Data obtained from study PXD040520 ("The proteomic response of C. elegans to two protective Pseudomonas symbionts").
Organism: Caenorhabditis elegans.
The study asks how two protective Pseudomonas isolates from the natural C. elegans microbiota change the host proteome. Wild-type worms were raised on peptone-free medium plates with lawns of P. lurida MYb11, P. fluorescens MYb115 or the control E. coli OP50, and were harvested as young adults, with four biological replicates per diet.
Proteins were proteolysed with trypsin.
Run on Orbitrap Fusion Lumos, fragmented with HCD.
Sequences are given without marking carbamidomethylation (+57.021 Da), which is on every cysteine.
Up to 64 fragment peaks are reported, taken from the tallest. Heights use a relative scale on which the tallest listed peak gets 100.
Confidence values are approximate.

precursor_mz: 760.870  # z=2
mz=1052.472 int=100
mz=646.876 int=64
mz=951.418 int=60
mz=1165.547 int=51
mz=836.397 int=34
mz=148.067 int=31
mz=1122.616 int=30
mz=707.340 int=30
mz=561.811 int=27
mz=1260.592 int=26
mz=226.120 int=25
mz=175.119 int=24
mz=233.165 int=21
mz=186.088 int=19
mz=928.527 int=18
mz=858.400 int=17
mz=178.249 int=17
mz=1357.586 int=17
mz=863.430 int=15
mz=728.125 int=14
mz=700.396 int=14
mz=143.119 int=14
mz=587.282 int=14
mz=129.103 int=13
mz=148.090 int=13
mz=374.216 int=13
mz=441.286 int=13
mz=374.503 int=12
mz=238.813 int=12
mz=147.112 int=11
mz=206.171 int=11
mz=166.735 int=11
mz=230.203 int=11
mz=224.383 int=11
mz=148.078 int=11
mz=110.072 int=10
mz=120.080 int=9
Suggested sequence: GLGQLTDEGFEQAR
Confidence: 99%
Lower-ranked matches: -
Calculated mass: 1519.7267 Da | Bonds covered: 7 of 13 | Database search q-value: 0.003 | Protein: Putative acid phosphatase 1 (acp-1, Q23534) | Protein positions: 50-63 | Organism: Caenorhabditis elegans
Ion assignments: imm F 120.080; a(2) 143.119; y(1) 175.119; y(3) 374.216; y(6) 707.340; y(7) 836.397; y(8) 951.418; y(9) 1052.472; y(10) 1165.547